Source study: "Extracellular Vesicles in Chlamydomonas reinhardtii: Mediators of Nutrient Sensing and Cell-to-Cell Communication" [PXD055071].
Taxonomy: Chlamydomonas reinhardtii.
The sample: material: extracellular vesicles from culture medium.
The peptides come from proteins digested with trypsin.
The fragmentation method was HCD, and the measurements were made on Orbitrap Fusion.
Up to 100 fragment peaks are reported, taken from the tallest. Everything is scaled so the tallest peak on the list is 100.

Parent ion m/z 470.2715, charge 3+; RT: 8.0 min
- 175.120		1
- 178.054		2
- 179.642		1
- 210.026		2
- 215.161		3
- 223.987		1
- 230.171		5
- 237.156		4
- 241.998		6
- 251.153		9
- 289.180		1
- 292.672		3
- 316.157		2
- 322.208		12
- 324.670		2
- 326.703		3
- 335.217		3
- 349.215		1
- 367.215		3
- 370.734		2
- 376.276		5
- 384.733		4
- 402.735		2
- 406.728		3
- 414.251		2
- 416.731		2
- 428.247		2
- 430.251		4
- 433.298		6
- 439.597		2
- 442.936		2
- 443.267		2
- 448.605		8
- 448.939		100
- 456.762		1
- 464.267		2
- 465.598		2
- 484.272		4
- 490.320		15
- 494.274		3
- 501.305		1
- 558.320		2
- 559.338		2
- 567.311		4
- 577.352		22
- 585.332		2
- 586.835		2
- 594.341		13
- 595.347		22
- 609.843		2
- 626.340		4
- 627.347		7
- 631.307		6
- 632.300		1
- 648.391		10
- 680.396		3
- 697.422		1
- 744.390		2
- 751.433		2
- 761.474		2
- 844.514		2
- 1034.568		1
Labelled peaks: {"230.171": "intact tag", "251.153": "b2++", "289.180": "y4++", "316.157": "b3-NH3++", "324.670": "b3++", "376.276": "y1", "416.731": "b5++", "433.298": "y2", "448.939": "prec-CH4SO+++", "464.267": "prec-H2O+++", "484.272": "b2-NH3", "490.320": "y3", "501.305": "b2", "559.338": "y4-H2O", "577.352": "y4", "631.307": "b3-NH3", "648.391": "y5", "697.422": "b4-CH4SO", "744.390": "b4-NH3", "761.474": "y6", "844.514": "y7-CH4SO"}
Matches:
#1 [+229.1629]-RDM[+15.9949]IASGGK[+229.1629] | 99%
Modifications: a TMT 6/10/11-plex tag on the N-terminus, oxidation on M3 and a TMT 6/10/11-plex tag on K9
Formula: C53[13C]8H107N15[15N]2O18S
Precursor error: +1.2 ppm
Share of listed intensity explained: 58%
Cleavages seen: 7 of 8
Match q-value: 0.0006
Measured neutral mass: 1407.793 Da
Order not shown by the fragments: R1-D2